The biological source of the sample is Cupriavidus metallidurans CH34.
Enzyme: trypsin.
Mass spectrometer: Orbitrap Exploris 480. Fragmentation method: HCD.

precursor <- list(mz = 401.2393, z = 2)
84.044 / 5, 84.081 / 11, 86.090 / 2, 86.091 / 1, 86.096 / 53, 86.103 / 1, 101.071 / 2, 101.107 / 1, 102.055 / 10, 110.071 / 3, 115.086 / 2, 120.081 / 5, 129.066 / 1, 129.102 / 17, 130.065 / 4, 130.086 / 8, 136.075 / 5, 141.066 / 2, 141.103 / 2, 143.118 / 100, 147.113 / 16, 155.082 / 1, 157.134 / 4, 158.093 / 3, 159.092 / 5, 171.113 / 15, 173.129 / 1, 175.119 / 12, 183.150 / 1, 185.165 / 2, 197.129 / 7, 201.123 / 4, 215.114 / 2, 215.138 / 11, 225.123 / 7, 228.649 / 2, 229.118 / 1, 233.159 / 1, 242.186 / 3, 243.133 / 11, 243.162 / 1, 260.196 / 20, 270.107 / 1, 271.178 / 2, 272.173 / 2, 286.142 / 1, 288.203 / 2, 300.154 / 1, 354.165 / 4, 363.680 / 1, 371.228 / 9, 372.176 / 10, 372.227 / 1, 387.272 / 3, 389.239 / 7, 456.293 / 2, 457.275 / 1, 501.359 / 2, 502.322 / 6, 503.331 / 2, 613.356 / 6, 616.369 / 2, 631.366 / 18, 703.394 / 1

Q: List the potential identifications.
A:
#1 GIEIELK (prob. 98%)

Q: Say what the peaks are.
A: 147.113 is y1, 260.196 is y2, 389.239 is y3, 502.322 is y4, 631.366 is y5, 171.113 is b2, 300.154 is b3, 129.102 is y1-H2O, 130.086 is y1-NH3, 242.186 is y2-H2O, 371.228 is y3-H2O, 613.356 is y5-H2O, 143.118 is a2, 215.138 is internal-IE-CO, 225.123 is internal-IE-H2O, 243.133 is internal-IE, 354.165 is internal-EIE-H2O, 372.176 is internal-EIE, 84.044 is Imm-E-H2O, 84.081 is Imm-K-NH3, 86.096 is Imm-L/I, 101.107 is Imm-K, 102.055 is Imm-E

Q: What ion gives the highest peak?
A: m/z 143.118 = a2; the first 2 residues (GI), charge 1+, minus CO.

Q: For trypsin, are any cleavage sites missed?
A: Zero missed sites.

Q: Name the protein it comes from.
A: CYTH domain-containing protein (Rmet_3182, Q1LIH2), residues 2 to 8.

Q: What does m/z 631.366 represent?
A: The signal at m/z 631.366 corresponds to y5, namely the last 5 residues (EIELK), charge 1+.